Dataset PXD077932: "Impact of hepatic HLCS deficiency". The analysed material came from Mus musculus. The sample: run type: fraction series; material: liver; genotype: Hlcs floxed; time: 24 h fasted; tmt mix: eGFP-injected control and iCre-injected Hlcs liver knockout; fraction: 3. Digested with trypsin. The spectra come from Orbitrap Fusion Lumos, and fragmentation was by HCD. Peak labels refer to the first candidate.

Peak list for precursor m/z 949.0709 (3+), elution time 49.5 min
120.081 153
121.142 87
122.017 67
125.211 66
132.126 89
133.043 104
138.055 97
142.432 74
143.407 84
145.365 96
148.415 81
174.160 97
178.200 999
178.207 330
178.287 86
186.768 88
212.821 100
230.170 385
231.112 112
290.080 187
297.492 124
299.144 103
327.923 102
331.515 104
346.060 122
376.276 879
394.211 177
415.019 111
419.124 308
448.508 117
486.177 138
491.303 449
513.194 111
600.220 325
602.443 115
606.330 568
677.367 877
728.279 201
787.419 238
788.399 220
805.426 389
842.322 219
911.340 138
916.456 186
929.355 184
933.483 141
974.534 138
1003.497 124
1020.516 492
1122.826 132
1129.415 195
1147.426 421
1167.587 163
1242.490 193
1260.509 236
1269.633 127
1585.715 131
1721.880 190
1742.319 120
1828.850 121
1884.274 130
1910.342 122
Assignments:
- 376.276: y1+ +K(tmt)
- 491.303: y2+ +D
- 606.330: y3+ +D
- 677.367: y4+ +A
- 805.426: y5+ +Q
- 933.483: y6+ +Q
- 1020.516: y7+ +S
- 1167.587: y8+ +F
- 1585.715: y11+ +C(cam)EE
- 486.177: b4+
- 600.220: b5+ +N
- 728.279: b6+ +Q
- 842.322: b7+ +N
- 929.355: b8+ +S
- 1147.426: b10+ +MS
- 1260.509: b11+ +I
- 787.419: y5-H2O+
- 788.399: y5-NH3+
- 394.211: y5-H2O++
- 916.456: y6-NH3+
- 1003.497: y7-NH3+
- 911.340: b8-H2O+
- 1129.415: b10-H2O+
- 1242.490: b11-H2O+
- 290.080: C(cam)E internal
- 419.124: C(cam)EE internal
- 120.081: imm(F)
- 133.043: imm(C(cam))
- 230.170: intact tag
Potential peptides: {"STC(cam)HNQNSMSIC(cam)EEFSQQADDK(tmt)": 0.99}
Modifications: carbamidomethylation on C3, carbamidomethylation on C12 and a TMT 6/10/11-plex tag on K22
Molecular formula: C110[13C]4H178N33[15N]O45S3
Calculated monoisotopic mass: 2844.1952 Da
Intensity explained: 64%
Bonds covered: 15 of 21
From protein: Pregnancy zone protein (Pzp, Q61838)
Neutral mass: 2844.191 Da
Stretches of unproven order: S1-H4, M9-S10, C12-E14